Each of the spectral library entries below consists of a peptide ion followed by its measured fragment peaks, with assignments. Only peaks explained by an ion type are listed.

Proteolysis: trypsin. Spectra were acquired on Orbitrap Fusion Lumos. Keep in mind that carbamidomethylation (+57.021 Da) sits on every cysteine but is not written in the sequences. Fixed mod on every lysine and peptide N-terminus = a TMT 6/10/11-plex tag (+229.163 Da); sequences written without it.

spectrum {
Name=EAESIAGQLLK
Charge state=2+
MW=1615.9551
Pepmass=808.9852
m/z,height,assignment
230.170,100,tag ion
257.124,6,AGQ internal
331.218,13,a1
359.213,40,b1
376.276,64,y1
402.255,5,a2
430.250,22,b2
489.360,30,y2
531.297,12,a3
559.294,40,b3
602.445,20,y3
618.331,10,a4
628.315,8,b4-H2O
646.325,52,b4
730.504,11,y4
731.415,15,a5
741.399,9,b5-H2O
759.409,34,b5
787.525,25,y5
799.982,9,p-H2O^2+
830.448,28,b6
858.562,31,y6
887.469,19,b7
971.647,9,y7
987.532,7,a8
1015.528,38,b8
1058.678,13,y8
1128.613,27,b9
1241.695,12,b10
1258.758,13,y10
}
Certainty: 0.99

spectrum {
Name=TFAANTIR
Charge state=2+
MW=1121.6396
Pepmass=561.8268
m/z,height,assignment
120.081,6,imm(F)
158.092,18,y1-NH3
175.119,91,y1
230.170,100,tag ion
269.124,5,ANT-H2O internal
271.176,11,y2-NH3
287.135,5,ANT internal
288.203,8,y2
290.148,6,FAA internal
303.223,14,a1
331.217,28,b1
372.224,7,y3-NH3
450.291,8,a2
478.286,31,b2
521.328,6,a3
549.323,42,b3
552.822,7,p-H2O^2+
574.331,6,y5
620.361,74,b4
645.369,20,y6
706.406,7,a5
734.404,72,b5
807.456,12,a6
817.442,14,b6-H2O
835.451,44,b6
}
Certainty: 0.99

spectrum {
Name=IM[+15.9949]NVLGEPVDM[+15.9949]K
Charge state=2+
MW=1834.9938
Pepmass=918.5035
m/z,height,assignment
230.170,100,tag ion
315.259,65,a1
343.254,30,b1
376.275,19,y1
426.291,15,b2-CH4SO
459.312,66,y2-CH4SO
490.289,10,b2
523.311,17,y2
540.333,36,b3-CH4SO
574.339,18,y3-CH4SO
576.335,6,a3
604.332,17,b3
639.402,33,b4-CH4SO
673.409,5,y4-CH4SO
675.405,12,a4
703.401,11,b4
752.485,29,b5-CH4SO
770.460,69,y5-CH4SO
809.507,20,b6-CH4SO
816.484,10,b5
834.458,17,y5
873.507,5,b6
899.502,7,y6-CH4SO
938.549,41,b7-CH4SO
956.524,31,y7-CH4SO
1002.547,16,b7
1020.520,5,y7
1035.603,6,b8-CH4SO
1069.607,23,y8-CH4SO
1133.606,6,y8
1134.666,8,b9-CH4SO
1168.677,5,y9-CH4SO
1249.696,20,b10-CH4SO
1313.696,4,b10
}
Certainty: 0.99